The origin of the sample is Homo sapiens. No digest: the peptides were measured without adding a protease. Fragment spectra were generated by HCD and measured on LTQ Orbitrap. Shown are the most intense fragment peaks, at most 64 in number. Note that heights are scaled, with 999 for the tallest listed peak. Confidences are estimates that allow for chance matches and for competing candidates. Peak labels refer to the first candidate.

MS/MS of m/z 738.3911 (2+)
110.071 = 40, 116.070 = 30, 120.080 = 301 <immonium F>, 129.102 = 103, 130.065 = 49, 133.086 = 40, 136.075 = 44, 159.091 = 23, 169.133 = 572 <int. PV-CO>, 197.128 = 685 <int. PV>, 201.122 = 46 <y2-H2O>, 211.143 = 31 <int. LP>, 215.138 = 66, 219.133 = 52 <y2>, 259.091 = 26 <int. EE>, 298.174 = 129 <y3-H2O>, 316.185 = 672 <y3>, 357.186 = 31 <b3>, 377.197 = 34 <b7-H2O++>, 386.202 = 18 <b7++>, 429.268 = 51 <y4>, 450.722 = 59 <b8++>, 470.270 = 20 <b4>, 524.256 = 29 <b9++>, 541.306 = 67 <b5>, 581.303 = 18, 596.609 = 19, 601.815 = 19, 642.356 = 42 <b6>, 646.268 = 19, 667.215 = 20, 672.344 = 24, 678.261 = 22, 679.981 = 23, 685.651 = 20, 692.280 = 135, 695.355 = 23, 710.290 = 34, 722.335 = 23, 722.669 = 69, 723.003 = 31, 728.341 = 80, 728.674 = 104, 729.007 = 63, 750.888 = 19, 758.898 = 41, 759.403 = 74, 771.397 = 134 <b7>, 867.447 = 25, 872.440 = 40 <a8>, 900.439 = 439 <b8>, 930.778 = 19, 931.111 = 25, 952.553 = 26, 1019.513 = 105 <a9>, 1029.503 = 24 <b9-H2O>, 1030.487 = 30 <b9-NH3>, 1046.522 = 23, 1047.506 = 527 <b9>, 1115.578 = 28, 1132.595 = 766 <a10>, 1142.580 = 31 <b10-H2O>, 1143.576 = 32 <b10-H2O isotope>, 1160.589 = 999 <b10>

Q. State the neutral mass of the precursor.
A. Multiplying (m/z − 1.00728) by 2 gives a neutral mass of 1474.768 Da.

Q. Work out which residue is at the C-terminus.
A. The residue is threonine (T).

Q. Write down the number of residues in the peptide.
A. 13 amino acid residues.

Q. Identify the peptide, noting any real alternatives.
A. RAELATEEFLPVT
ID confidence: 99%

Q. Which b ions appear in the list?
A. b3, b4, b5, b6, b7, b8, b9 and b10.

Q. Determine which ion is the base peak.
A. The ion b10 gives the peak at m/z 1160.589; it corresponds to the first 10 residues (RAELATEEFL), charge 1+.

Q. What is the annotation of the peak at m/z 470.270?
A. That's b4 at m/z 470.270, in other words the first 4 residues (RAEL), charge 1+.